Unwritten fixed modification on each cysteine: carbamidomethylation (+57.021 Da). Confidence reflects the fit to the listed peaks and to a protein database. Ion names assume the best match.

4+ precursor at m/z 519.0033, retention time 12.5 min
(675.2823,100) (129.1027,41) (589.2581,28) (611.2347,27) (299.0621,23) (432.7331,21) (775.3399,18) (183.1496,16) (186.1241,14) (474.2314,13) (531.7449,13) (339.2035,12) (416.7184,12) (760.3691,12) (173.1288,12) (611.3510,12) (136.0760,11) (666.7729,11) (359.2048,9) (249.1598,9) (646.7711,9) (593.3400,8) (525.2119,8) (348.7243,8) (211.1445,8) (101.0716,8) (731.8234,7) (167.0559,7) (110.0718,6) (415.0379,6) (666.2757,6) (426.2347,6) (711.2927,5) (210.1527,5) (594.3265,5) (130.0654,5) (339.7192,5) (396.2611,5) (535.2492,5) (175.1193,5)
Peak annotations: 359.2048 -> y5(2+); 416.7184 -> y6(2+); 474.2314 -> y7(2+); 531.7449 -> y8(2+); 589.2581 -> y9(2+); 646.7711 -> y10(2+); 675.2823 -> y11(2+); 731.8234 -> y12(2+); 775.3399 -> y13(2+); 186.1241 -> b2; 396.2611 -> b4; 611.3510 -> b6; 129.1027 -> y1-18; 666.2757 -> y11-18(2+); 666.7729 -> y11-17(2+); 593.3400 -> b6-18; 594.3265 -> b6-17; 183.1496 -> internal-PI-28; 211.1445 -> internal-PI; 339.2035 -> internal-PIQ; 426.2347 -> internal-PIQS; 101.0716 -> imm. Q
Best match: GKPIQSIGDDDDDEERRK
Match probability: 0.99
Mods: none
Chemical formula: C83H137N27O35
Calculated monoisotopic mass: 2071.9770 Da
Mass error: +3.4 ppm
Bonds covered: 11 of 17
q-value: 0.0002
Residues whose order the peaks leave open: G1-K2, P3-I4, E14-K18

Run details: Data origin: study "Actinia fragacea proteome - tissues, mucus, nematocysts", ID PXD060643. The sample under study is from Actinia fragacea. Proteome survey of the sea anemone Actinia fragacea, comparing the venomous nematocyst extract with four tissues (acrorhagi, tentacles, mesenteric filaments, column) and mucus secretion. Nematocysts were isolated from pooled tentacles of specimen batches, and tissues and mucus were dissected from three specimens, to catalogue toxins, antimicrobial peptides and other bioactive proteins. Sample conditions: extract: SDT buffer protein extract, trypsin digest. The protease here was trypsin. Instrument = Q Exactive HF; fragmentation = HCD.